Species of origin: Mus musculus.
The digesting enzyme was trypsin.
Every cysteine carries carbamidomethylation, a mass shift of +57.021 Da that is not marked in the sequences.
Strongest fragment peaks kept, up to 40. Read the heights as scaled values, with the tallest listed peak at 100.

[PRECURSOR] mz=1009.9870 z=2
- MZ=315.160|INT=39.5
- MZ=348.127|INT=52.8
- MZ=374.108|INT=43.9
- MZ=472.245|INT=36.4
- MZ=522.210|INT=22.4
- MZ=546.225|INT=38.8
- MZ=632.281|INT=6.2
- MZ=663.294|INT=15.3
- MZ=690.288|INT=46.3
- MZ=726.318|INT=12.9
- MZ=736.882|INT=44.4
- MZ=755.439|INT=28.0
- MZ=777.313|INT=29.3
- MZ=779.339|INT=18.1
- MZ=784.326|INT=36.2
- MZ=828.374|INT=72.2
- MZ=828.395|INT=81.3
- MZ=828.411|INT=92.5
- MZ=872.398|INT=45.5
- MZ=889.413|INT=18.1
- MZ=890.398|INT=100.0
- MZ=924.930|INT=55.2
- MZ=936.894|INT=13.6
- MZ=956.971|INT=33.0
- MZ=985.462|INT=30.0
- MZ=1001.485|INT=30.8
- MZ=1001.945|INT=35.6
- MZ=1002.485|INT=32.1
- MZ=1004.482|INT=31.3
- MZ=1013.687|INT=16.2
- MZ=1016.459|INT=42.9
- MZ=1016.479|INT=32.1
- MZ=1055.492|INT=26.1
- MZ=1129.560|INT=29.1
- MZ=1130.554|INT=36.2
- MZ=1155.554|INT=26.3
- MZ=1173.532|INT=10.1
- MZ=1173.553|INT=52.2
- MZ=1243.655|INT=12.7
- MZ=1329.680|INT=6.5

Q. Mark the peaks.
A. 472.245: y4 | 632.281: y5 | 828.395: y7 | 1016.479: y9 | 1129.560: y10 | 1329.680: y12 | 889.413: y17++ | 924.930: y18++ | 546.225: b6 | 690.288: b8 | 777.313: b9 | 890.398: b10 | 872.398: b10-H2O | 985.462: b11-H2O | 1173.553: b13-H2O | 1001.485: parent-NH3++ | 1130.554: y10 M+1

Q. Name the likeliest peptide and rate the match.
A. GLASGCSGSLLSTPVCNPNK
How sure: near certain
Also possible: none

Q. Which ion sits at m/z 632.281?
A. Assignment for m/z 632.281: y5, i.e. the last 5 residues (CNPNK), charge 1+.

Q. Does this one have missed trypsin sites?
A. None were missed.